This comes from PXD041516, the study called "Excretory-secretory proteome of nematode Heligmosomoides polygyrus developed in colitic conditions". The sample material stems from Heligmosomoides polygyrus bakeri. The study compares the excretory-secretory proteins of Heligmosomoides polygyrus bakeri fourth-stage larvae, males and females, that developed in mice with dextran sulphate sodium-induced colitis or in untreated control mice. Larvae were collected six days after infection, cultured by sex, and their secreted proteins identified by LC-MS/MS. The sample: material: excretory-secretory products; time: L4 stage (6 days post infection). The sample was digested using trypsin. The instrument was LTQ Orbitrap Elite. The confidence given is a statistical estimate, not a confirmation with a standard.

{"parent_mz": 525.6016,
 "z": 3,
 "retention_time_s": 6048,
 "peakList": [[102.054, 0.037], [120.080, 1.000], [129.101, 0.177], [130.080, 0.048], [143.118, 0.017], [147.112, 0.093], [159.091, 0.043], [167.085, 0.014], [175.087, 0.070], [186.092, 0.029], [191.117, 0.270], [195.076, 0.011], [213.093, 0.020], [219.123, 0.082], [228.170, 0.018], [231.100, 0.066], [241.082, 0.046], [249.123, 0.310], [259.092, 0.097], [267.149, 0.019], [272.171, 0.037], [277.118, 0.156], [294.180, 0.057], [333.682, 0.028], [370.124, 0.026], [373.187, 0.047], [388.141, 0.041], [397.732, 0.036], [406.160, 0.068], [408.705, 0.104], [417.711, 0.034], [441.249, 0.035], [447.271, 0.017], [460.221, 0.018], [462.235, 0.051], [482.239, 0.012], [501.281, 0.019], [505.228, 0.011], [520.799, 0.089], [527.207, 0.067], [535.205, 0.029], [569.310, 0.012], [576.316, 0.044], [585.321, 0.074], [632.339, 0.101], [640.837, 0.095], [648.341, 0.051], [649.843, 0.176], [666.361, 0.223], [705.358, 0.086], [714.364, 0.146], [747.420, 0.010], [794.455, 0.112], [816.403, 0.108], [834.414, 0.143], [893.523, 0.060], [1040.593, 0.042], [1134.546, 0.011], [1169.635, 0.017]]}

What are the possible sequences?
{"FEEEFVKPQFFK": "99%"}

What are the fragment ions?
102.054: imm E
120.080: imm F
129.101: y1-H2O
147.112: y1
228.170: VK internal
241.082: EE-H2O internal
249.123: a2
259.092: EE internal
277.118: b2
294.180: y2
333.682: y5++
373.187: PQF internal
397.732: y6++
406.160: b3
441.249: y3
501.281: KPQF internal
505.228: EEFV internal
520.799: y8++
535.205: b4
569.310: y4
576.316: y9-H2O++
585.321: y9++
640.837: y10-H2O++
649.843: y10++
666.361: y5
705.358: y11-H2O++
714.364: y11++
794.455: y6
893.523: y7
1040.593: y8
1134.546: b9
1169.635: y9

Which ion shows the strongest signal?
The ion imm F accounts for m/z 120.080: the immonium ion of phenylalanine.

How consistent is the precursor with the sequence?
The m/z should be 525.6012 in theory, so the error is +0.8 ppm.

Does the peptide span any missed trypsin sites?
The peptide contains none.